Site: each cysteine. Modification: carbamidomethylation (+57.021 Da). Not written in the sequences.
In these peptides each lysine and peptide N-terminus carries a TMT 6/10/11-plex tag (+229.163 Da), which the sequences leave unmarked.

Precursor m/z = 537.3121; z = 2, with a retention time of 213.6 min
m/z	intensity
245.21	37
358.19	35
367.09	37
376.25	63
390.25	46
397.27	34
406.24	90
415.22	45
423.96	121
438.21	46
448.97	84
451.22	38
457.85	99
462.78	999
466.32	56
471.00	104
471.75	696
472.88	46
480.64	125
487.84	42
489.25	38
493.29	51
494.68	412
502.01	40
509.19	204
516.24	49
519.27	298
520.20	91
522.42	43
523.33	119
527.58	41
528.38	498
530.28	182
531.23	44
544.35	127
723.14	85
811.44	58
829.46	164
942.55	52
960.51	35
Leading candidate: GAWPSTLL
Estimated probability: 98%
PTMs: only the fixed ones
Molecular formula: C48[13C]4H81N10[15N]O13
Calculated monoisotopic mass: 1072.6120 Da
Mass error: -2.2 ppm
Peptide ends: one end was not made by the enzyme
Residues whose order the peaks leave open: G1-A2, P4-T6
Peak annotations: y2 245.21 | y5 530.28 | b2 358.19 | b3 544.35 | b6 829.46 | b7 942.55 | y4-H2O 415.22 | b6-H2O 811.44 | a3 516.24 | precursor-H2O++ 528.38 | y5 isotope 531.23

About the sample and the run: Sample organism: Rattus norvegicus. The sample: strain: Han Wistar (RjHan:WI); time: 12 weeks on diet; diet: CDAA and CSAA animals mixed in one TMT plex. Enzyme used for proteolysis: trypsin. Instrument = Orbitrap Fusion Lumos; fragmentation = CID. Low-resolution MS/MS; allow 0.5 m/z on fragment masses.